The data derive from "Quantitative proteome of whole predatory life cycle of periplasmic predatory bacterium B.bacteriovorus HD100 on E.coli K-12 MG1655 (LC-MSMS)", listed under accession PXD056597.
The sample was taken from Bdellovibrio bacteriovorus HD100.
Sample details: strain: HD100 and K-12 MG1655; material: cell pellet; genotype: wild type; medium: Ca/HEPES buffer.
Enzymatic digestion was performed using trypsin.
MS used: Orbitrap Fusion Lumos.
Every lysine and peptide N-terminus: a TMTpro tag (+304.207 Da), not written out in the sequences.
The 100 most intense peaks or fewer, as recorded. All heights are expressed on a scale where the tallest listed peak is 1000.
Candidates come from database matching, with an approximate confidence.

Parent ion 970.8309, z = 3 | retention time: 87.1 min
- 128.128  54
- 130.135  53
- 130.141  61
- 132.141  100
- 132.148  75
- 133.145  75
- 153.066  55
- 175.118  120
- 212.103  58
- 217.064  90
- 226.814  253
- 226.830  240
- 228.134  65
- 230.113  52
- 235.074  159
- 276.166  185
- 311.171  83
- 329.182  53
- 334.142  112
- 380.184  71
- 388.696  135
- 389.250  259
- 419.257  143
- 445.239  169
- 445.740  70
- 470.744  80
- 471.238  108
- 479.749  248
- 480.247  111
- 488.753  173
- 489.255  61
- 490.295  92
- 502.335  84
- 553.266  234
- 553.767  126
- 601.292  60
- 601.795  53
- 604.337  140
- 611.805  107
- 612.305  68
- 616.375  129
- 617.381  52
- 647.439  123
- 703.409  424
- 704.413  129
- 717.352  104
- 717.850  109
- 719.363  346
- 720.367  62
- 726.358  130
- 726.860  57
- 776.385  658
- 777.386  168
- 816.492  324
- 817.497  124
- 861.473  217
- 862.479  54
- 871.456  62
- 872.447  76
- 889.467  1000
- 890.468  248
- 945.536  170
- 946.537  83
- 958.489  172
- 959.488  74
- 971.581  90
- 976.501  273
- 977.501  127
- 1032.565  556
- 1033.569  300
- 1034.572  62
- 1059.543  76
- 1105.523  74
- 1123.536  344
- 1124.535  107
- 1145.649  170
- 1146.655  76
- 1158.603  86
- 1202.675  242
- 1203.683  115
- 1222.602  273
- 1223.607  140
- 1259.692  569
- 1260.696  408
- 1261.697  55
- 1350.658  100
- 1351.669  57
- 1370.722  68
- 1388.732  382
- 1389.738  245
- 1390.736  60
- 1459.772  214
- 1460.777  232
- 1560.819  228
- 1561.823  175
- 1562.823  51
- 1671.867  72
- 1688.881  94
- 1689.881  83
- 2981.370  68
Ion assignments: 175.118 -> y1 +R; 276.166 -> y2 +T; 389.250 -> y3 +L; 502.335 -> y4 +I; 616.375 -> y5 +N; 703.409 -> y6 +S; 816.492 -> y7 +I; 945.536 -> y8 +E; 1032.565 -> y9 +S; 1145.649 -> y10 +L; 1202.675 -> y11 +G; 1259.692 -> y12 +G; 1388.732 -> y13 +E; 1459.772 -> y14 +A; 1560.819 -> y15 +T; 1688.881 -> y16 +Q; 419.257 -> b1 +N; 490.295 -> b2 +A; 604.337 -> b3 +N; 719.363 -> b4 +D; 776.385 -> b5 +G; 889.467 -> b6 +I; 976.501 -> b7 +S; 1123.536 -> b8 +M[+15.9949]; 1222.602 -> b9 +V; 1350.658 -> b10 +Q; 1370.722 -> y13-H2O; 1059.543 -> y20-NH3^2; 871.456 -> b6-H2O; 872.447 -> b6-NH3; 958.489 -> b7-H2O; 1105.523 -> b8-H2O; 1158.603 -> b9-CH4SO; 861.473 -> a6; 212.103 -> internal-QT-H2O; 217.064 -> internal-SM[+15.9949]-H2O; 228.134 -> internal-VQ; 230.113 -> internal-QT; 235.074 -> internal-SM[+15.9949]; 311.171 -> internal-VQT-H2O; 329.182 -> internal-VQT; 334.142 -> internal-SM[+15.9949]V; 128.128 -> reporter; 130.135 -> reporter; 130.141 -> reporter; 132.141 -> reporter; 132.148 -> reporter; 133.145 -> reporter; 617.381 -> y5 13C; 704.413 -> y6 13C; 720.367 -> b4 13C; 777.386 -> b5 13C; 817.497 -> y7 13C; 862.479 -> a6 13C; 890.468 -> b6 13C; 946.537 -> y8 13C; 959.488 -> b7-H2O 13C; 977.501 -> b7 13C; 1033.569 -> y9 13C; 1034.572 -> y9 13C2; 1124.535 -> b8 13C; 1146.655 -> y10 13C; 1203.683 -> y11 13C; 1223.607 -> b9 13C; 1260.696 -> y12 13C; 1261.697 -> y12 13C2; 1351.669 -> b10 13C; 1389.738 -> y13 13C; 1390.736 -> y13 13C2; 1460.777 -> y14 13C; 1561.823 -> y15 13C; 1562.823 -> y15 13C2; 1689.881 -> y16 13C
Sequence: NANDGISM[+15.9949]VQTAEGGLSEISNILTR
Match confidence: 0.99
PTMs: oxidation on M8 | Mass error: -0.6 ppm | Intensity explained: 80% | Cleavages seen: 24 of 24 | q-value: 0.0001